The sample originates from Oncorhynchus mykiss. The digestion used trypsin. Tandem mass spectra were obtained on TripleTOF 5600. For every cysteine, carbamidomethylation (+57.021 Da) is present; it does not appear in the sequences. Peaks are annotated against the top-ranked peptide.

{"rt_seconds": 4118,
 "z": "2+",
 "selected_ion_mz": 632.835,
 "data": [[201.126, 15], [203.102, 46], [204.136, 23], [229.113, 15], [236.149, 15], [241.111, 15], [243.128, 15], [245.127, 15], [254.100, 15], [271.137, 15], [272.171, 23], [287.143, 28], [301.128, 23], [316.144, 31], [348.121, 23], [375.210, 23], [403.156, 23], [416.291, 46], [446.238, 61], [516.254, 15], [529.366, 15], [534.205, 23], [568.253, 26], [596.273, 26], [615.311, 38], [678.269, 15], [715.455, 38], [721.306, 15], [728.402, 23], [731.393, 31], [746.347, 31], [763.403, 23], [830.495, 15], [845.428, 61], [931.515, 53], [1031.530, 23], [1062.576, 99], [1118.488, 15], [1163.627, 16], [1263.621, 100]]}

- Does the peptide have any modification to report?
  No reportable modification.

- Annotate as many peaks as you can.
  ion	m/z
y2 +GK	204.136
y4 +VL	416.291
y5 +I	529.366
y6 +W	715.455
y7 +D	830.495
y8 +T	931.515
y9 +M	1062.576
y10 +T	1163.627
b2 +TT	203.102
internal MTDW	534.205

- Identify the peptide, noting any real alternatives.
  TTMTDWIVLGK [0.99]